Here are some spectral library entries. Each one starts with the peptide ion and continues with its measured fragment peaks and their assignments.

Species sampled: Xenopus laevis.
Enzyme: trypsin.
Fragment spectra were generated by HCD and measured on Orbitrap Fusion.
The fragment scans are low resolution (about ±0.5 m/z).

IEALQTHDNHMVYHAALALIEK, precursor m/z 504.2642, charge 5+
129.1 91 y1-H2O+
130.1 61
147.1 80 y1+
149.0 58
157.2 72
185.1 46
215.1 87 a2+
243.1 69 b2+
258.1 86
276.1 60 y2+
281.0 59
299.0 81
300.0 100
300.9 74
314.2 28 b3+
344.7 25
358.3 21
389.2 38 y3+
415.1 40
416.1 94
417.0 58
418.8 52
473.9 51
483.5 94 y9++
501.1 46
507.1 35
573.4 33 y5+
580.6 34 b10++
611.4 38 b16+++
622.0 34
639.3 43
681.0 33
686.5 63 y6+
692.3 52
711.3 30
724.4 27
757.5 59 y7+
760.4 37
787.0 27
796.0 34
828.6 44 y8+
829.6 23 y8+ 13C
851.3 28
852.1 14
852.9 17
864.2 14
917.3 12
943.1 22
944.3 12
952.3 11
965.6 21 y9+
970.5 14
1018.3 6
1066.5 6
1108.5 6
1109.4 12
1112.5 7 b20-H2O++
1128.7 12 y10+
1130.7 9
1159.6 7 b10+
1259.8 8
1282.4 7
1311.6 6
1422.2 11
Conf.: 99%

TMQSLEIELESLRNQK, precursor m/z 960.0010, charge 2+
129.1 100 y1-H2O+
130.1 51
136.1 81
147.1 35 y1+
185.2 27
205.1 53 a2+
213.2 32
226.2 41
233.0 35 b2+
244.2 57
254.2 51
361.1 23 b3+
429.5 35
430.3 35
459.0 24
470.3 26
524.2 24
544.3 22 b5-NH3+
545.2 53 y4+
581.1 23
591.1 30
641.9 28
650.6 76
652.2 25
672.2 38 b6-H2O+
676.2 31
695.4 24
727.6 27 y12-H2O++
736.4 26 y12++
745.4 29 y6+
746.7 28
778.4 26
792.0 42
835.5 30
836.8 49
844.2 46 y14++
862.3 30
874.4 32 y7+
881.0 40
932.4 42 b8+
950.7 51 prec-H2O++
988.5 48
1001.5 54
1015.6 27
1019.1 37
1030.8 34
1057.4 38
1080.4 30
1116.7 75 y9+
1117.5 34 y9+ 13C
1118.6 33
1128.0 58
1192.5 28
1194.7 46
1222.5 23
1229.6 75 y10+
1230.7 40 y10+ 13C
1233.7 26 a11+
1253.1 22
1254.6 27
1358.7 58 y11+
1359.7 40 y11+ 13C
1558.8 26 y13+
1559.8 23 y13+ 13C
Conf.: 99%